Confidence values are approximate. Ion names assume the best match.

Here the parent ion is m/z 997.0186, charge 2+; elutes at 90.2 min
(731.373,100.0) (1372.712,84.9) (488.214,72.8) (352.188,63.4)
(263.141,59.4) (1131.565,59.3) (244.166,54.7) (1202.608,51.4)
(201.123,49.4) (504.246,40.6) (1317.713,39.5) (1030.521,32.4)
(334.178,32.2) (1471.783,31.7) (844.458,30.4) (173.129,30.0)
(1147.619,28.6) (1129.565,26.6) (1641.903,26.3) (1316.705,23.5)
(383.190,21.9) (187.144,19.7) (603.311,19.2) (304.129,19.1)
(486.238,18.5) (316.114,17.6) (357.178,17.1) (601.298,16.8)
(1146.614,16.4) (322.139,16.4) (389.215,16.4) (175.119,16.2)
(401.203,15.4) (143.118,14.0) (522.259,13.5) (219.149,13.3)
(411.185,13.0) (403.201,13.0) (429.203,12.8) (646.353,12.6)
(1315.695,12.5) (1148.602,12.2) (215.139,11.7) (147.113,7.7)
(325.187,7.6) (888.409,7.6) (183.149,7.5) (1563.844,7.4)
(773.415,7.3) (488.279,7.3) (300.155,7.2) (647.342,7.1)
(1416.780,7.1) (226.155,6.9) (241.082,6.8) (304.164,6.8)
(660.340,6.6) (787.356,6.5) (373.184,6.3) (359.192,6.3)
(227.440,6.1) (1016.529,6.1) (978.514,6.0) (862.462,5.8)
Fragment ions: 147.113 -> y1, 244.166 -> y2, 359.192 -> y3, 731.373 -> y6, 844.458 -> y7, 1030.521 -> y9, 1131.565 -> y10, 1202.608 -> y11, 1315.695 -> y12, 1372.712 -> y13, 1471.783 -> y14, 201.123 -> b2, 522.259 -> b5, 862.462 -> b9, 226.155 -> y2-H2O, 357.178 -> b4-H2O, 504.246 -> b5-H2O, 603.311 -> b6-H2O, 660.340 -> b7-H2O, 773.415 -> b8-H2O, 173.129 -> a2, 300.155 -> int. GEL, 304.129 -> int. SSF-H2O, 304.164 -> int. FVG, 322.139 -> int. SSF, 334.178 -> int. SFV, 401.203 -> int. TGEL, 488.214 -> int. PFQD
Suggested sequence: TVSSFVGLATGELPFQDPK
Chance of being right: 0.99
Close rivals: none
Mods: none
Molecular formula: C91H141N21O29
Monoisotopic mass: 1992.0204 Da
Mass error: +1.1 ppm
Explained intensity: 58%
Bond coverage: 12 of 18
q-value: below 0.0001
Protein: Peptidyl-prolyl cis-trans isomerase (MXAN_3764, Q1D5X7)
Protein positions: 51-69
Precursor neutral mass: 1992.023 Da

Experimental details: The biological source of the sample is Myxococcus xanthus DK 1622. Recorded for this sample: strain: DK1622 derivative. The proteins underwent trypsin digestion. Acquisition was done on Q Exactive.